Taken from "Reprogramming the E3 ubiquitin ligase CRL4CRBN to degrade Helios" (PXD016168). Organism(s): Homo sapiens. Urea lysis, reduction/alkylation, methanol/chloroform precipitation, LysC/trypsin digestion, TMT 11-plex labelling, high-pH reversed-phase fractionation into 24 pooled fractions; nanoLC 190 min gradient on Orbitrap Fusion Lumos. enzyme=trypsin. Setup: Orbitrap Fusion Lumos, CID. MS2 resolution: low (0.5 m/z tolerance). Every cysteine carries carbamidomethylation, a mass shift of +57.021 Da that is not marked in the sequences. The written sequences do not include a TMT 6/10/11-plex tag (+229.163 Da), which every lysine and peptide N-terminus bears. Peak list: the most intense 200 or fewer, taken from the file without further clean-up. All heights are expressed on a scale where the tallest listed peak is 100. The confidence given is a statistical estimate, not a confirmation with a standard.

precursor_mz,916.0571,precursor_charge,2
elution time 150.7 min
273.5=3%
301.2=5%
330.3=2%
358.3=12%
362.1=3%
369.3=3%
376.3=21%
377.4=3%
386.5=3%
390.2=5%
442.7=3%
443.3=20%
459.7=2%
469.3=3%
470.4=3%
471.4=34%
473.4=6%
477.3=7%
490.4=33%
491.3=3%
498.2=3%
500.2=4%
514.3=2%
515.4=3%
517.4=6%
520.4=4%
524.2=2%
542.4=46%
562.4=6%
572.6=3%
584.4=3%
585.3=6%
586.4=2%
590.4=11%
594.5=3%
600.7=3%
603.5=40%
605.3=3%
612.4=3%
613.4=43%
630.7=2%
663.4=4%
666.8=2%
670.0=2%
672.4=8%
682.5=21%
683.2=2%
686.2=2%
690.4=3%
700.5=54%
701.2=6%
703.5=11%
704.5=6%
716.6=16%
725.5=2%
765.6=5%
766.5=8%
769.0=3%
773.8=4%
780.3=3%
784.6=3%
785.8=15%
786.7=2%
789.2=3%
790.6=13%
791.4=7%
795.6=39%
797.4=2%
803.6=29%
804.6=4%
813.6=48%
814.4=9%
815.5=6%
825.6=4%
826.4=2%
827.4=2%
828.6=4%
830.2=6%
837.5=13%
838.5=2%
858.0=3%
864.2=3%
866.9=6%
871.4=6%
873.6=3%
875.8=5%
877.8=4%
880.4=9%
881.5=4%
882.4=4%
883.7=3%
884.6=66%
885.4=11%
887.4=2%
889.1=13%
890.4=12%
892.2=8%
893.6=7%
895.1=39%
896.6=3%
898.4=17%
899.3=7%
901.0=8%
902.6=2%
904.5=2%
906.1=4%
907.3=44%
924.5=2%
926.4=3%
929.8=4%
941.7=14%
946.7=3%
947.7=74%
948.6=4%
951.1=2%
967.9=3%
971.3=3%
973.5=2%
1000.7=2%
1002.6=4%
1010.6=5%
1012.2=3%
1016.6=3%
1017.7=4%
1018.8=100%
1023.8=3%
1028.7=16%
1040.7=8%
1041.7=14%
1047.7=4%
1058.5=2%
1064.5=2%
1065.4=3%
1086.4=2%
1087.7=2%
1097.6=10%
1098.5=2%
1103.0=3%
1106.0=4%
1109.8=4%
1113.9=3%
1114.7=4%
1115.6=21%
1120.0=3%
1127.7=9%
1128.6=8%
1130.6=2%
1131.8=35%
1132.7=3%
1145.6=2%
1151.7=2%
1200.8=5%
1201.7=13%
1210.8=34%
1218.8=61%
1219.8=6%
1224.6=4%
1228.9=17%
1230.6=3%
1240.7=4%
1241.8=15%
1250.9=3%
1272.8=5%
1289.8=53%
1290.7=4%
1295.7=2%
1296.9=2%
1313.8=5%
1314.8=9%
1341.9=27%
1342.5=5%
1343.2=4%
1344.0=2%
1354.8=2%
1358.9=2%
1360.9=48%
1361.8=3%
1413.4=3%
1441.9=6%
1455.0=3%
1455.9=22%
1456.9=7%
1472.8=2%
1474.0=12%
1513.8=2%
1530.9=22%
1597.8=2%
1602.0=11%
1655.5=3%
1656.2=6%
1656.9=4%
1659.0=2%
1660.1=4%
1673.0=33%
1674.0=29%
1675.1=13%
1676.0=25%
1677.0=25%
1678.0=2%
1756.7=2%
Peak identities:
- 376.3: y1 +K
- 490.4: y2 +N
- 603.5: y3 +I
- 716.6: y4 +I
- 803.6: y5 +S
- 947.7: y7 +GS
- 1018.8: y8 +A
- 1131.8: y9 +I
- 1218.8: y10 +S
- 1289.8: y11 +A
- 1360.9: y12 +A
- 1474.0: y13 +L
- 1530.9: y14 +G
- 301.2: b1 +A
- 358.3: b2 +G
- 471.4: b3 +L
- 542.4: b4 +A
- 613.4: b5 +A
- 700.5: b6 +S
- 813.6: b7 +I
- 884.6: b8 +A
- 941.7: b9 +G
- 1028.7: b10 +S
- 1115.6: b11 +S
- 1228.9: b12 +I
- 1341.9: b13 +I
- 1455.9: b14 +N
- 473.4: y2-NH3
- 1114.7: y9-NH3
- 1201.7: y10-NH3
- 1272.8: y11-NH3
- 682.5: b6-H2O
- 795.6: b7-H2O
- 1010.6: b10-H2O
- 1210.8: b12-H2O
- 330.3: a2
- 443.3: a3
- 907.3: precursor-H2O^2
- 377.4: y1 iso1
- 491.3: y2 iso1
- 804.6: y5 iso1
- 814.4: b7 iso1
- 885.4: b8 iso1
- 948.6: y7 iso1
- 1132.7: y9 iso1
- 1219.8: y10 iso1
- 1290.7: y11 iso1
- 1361.8: y12 iso1
ID: AGLAASIAGSSIINK
Confidence in the match: confident
Mods: only the fixed ones; Theoretical neutral mass: 1830.0980 Da; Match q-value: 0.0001; Organism: Homo sapiens; Residues whose order the peaks leave open: none